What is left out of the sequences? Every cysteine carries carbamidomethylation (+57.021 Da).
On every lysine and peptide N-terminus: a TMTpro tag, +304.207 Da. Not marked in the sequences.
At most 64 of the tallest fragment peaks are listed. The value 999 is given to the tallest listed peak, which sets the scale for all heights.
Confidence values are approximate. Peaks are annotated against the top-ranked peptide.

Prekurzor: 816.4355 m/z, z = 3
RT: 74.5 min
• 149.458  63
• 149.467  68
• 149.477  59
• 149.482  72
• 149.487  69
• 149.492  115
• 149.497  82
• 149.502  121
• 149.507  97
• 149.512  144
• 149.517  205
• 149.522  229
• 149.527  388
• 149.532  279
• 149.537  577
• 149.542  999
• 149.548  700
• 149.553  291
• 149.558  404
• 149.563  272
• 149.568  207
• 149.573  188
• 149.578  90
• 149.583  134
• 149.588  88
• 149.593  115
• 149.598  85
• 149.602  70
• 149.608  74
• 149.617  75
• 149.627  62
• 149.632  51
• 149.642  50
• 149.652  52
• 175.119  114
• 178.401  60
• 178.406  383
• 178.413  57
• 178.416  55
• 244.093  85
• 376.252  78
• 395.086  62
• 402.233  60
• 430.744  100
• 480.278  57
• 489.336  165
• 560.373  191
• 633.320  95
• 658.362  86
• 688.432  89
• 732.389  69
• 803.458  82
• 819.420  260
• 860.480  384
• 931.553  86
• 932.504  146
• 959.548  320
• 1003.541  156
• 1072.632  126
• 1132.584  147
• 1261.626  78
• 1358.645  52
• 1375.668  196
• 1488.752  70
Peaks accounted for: y1 = 175.119; y5 = 633.320; y6 = 732.389; y7 = 819.420; y8 = 932.504; y9 = 1003.541; y10 = 1132.584; y11 = 1261.626; y12 = 1375.668; y13 = 1488.752; b1 = 376.252; b2 = 489.336; b3 = 560.373; b4 = 688.432; b5 = 803.458; b6 = 860.480; b7 = 959.548; b8 = 1072.632; y12-NH3 = 1358.645; a7 = 931.553
Ranked matches:
- ALAQDGVINEEALSVTELDR	near certain, 99%
Mods: only the fixed ones
Matched intensity: 28%
Bonds covered: 16 of 19
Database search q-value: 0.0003
From protein: Programmed cell death 6-interacting protein (PDCD6IP, Q8WUM4)
Protein positions: 587-606
Measured neutral mass: 2446.285 Da
Peptide ends: one end was not made by the enzyme

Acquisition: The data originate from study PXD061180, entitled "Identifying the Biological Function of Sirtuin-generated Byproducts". Sample origin: Homo sapiens. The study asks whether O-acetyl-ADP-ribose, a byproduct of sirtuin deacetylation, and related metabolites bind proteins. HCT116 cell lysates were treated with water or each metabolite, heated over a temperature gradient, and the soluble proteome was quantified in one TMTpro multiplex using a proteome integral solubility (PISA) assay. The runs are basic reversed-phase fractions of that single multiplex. Conditions of this sample: strain: HCT116; material: cell lysate; extract: soluble fraction after 48-58 °C heat gradient; multiplexed treatments: water control, O-acetyl-ADP-ribose, ADP-ribose, nicotinamide, NAD, AMP (1 mM each). Peptides were produced with trypsin as the protease. Measured on Orbitrap Fusion Lumos (HCD).